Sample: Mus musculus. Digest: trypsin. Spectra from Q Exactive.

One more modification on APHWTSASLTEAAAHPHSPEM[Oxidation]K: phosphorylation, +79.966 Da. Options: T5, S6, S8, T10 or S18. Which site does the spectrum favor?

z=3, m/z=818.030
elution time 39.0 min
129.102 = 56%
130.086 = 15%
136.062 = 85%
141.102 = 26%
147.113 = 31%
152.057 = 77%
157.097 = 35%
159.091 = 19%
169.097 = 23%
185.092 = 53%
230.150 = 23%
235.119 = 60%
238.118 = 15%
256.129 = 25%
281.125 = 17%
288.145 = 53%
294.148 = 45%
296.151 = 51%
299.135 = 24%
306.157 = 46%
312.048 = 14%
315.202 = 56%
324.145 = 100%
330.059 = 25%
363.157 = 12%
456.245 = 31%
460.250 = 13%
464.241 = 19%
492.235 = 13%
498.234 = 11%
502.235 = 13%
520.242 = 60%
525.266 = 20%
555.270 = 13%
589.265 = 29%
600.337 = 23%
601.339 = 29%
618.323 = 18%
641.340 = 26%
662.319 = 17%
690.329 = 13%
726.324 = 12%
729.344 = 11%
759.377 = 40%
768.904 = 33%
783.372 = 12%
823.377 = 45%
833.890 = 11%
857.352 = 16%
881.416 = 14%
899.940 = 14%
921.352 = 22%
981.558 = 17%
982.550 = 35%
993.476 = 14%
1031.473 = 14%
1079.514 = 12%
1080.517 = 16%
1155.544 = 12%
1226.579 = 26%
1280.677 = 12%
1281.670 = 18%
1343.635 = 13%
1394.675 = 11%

Putting the modification on S18 matches b13^2 at 662.319, y7 at 921.352 and b14 at 1394.675; putting it on T10 does not. The ion evidence from b13^2 at 662.319, y7 at 921.352 and b14 at 1394.675 matches a modified S18 and not a modification on S8. b13^2 at 662.319, y7 at 921.352 and b14 at 1394.675 will fit S18 but will not fit S6. The modification is placed on S18, which gives APHWTSASLTEAAAHPHS[Phospho]PEM[Oxidation]K.

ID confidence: confident, 99%
Fragment matches: 129.102: y1-H2O; 130.086: y1-NH3; 141.102: a2; 147.113: y1; 159.091: imm. W; 169.097: b2; 230.150: y2-CH4SO; 288.145: b3-H2O; 294.148: y2; 306.157: b3; 456.245: y4-CH4SO; 464.241: a4; 492.235: b4; 502.235: y4-H2O; 520.242: y4; 589.265: y5-H3PO4; 662.319: b13^2; 726.324: y6-H3PO4; 823.377: y7-H3PO4; 857.352: y7-CH4SO; 881.416: y17-H3PO4^2; 921.352: y7; 1031.473: y9-H3PO4; 1394.675: b14